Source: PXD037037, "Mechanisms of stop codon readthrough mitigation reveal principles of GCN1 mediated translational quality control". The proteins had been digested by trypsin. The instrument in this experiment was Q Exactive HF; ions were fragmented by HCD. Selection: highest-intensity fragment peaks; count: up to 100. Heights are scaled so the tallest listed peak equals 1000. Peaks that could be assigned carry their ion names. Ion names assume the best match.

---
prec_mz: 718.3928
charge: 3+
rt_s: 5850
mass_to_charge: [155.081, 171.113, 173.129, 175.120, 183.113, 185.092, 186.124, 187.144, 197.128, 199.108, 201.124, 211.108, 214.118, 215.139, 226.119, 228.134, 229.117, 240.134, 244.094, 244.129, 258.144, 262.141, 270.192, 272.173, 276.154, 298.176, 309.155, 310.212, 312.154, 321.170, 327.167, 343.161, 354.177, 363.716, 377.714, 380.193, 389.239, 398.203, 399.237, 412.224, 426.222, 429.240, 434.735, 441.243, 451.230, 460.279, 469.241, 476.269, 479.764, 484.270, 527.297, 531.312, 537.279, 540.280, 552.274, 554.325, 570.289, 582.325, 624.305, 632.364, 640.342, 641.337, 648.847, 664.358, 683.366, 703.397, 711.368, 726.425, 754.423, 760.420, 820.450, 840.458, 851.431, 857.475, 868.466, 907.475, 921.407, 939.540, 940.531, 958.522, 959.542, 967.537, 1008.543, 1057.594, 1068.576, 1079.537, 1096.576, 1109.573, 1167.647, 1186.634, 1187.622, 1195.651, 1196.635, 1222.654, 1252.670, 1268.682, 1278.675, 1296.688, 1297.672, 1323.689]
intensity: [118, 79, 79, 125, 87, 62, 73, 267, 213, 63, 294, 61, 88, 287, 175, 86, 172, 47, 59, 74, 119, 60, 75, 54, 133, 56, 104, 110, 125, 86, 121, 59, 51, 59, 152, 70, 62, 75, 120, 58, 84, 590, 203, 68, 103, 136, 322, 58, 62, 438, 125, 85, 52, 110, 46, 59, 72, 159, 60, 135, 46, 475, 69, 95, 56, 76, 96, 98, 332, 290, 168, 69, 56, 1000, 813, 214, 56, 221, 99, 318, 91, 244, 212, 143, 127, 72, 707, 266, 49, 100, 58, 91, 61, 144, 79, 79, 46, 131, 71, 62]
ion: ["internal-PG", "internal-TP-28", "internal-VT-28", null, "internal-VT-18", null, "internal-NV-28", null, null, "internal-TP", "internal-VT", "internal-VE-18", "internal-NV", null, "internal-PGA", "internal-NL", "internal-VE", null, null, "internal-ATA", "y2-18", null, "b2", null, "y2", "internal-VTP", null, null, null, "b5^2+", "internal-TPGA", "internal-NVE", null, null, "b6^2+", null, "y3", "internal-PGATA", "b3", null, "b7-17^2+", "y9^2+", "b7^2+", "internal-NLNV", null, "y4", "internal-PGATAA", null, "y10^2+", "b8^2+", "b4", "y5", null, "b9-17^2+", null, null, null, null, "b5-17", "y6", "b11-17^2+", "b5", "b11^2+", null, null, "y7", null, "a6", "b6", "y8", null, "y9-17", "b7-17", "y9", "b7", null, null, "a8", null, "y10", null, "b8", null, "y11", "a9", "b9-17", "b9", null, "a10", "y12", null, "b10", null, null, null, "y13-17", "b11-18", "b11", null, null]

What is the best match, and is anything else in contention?
RIEQNLNVEVTPGATAAIEK, probability 99%
Another precursor seems to contribute: ITLTTSGVSTTLDK [z=2] - 215.14 [b2], 262.14 [y2], 476.27 [y4], 907.48 [y9], 1109.57 [y11], 1222.65 [y12]